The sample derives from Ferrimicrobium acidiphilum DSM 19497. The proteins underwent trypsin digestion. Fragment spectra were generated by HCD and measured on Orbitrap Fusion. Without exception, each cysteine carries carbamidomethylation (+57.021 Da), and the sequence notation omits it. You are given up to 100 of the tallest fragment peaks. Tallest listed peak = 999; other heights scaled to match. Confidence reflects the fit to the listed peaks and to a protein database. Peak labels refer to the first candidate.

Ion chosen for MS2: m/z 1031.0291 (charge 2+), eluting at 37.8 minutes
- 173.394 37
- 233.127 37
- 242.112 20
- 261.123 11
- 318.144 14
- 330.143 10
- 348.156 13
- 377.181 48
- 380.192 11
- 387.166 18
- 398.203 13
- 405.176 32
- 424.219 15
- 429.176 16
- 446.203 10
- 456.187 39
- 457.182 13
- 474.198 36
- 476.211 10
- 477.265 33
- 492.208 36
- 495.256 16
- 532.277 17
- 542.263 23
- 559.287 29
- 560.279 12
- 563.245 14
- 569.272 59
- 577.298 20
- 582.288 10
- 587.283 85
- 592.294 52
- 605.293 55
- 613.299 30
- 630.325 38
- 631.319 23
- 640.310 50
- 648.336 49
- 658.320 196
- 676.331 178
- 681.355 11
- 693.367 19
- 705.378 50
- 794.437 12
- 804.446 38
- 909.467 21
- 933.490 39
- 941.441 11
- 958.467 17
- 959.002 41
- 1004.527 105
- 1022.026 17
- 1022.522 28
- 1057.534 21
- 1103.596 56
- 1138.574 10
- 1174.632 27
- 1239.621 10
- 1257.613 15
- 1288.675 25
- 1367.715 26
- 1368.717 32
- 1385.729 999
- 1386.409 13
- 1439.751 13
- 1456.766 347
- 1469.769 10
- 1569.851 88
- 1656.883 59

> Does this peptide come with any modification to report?
The answer is no.

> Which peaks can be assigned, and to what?
233.127: int(PY-CO); 242.112: b3; 261.123: int(PY); 318.144: int(GPY); 330.143: int(PYS-H2O); 348.156: int(PYS); 377.181: a4; 387.166: b4-H2O; 405.176: b4; 474.198: b5-H2O; 477.265: y4; 492.208: b5; 532.277: int(PYSLA); 577.298: a6; 582.288: int(PNAVAE); 587.283: b6-H2O; 592.294: y5; 605.293: b6; 648.336: a7; 658.320: b7-H2O; 676.331: b7; 693.367: y13 2+; 705.378: y6; 804.446: y7; 933.490: y8; 941.441: b10-NH3; 958.467: b10; 959.002: y18 2+; 1004.527: y9; 1022.026: precursor-H2O 2+; 1022.522: precursor-NH3 2+; 1057.534: b11; 1103.596: y10; 1174.632: y11; 1257.613: b13; 1288.675: y12; 1367.715: y13-H2O; 1368.717: y13-H2O M+1; 1385.729: y13; 1439.751: y14-NH3; 1456.766: y14; 1469.769: b15; 1569.851: y15; 1656.883: y16

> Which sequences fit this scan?
SGPYSLAPNAVAEVIDTQTK - 99%

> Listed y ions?
y4, y5, y6, y7, y8, y9, y10, y11, y12, y13, y14, y15, y16 and y18.

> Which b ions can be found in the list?
b3, b4, b5, b6, b7, b10, b11, b13 and b15.